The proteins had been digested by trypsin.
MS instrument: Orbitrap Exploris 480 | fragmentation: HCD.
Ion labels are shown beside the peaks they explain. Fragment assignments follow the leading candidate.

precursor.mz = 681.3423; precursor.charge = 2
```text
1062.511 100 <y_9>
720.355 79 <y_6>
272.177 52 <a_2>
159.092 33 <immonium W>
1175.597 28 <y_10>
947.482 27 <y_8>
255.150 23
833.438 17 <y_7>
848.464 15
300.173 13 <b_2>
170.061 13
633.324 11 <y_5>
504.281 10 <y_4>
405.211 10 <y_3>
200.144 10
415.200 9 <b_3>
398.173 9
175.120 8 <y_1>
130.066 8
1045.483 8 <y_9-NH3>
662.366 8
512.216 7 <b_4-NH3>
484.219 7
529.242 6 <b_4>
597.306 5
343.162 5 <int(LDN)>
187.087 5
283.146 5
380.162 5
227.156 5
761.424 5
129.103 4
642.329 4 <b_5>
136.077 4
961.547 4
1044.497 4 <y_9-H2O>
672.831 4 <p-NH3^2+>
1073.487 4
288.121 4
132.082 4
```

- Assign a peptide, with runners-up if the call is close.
  #1 WLDNISEVTER | firm, 99%

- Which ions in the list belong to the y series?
  y1, y3, y4, y5, y6, y7, y8, y9 and y10.

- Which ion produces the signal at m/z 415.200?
  m/z 415.200 is due to b_3, that is, the first 3 residues (WLD), charge 1+.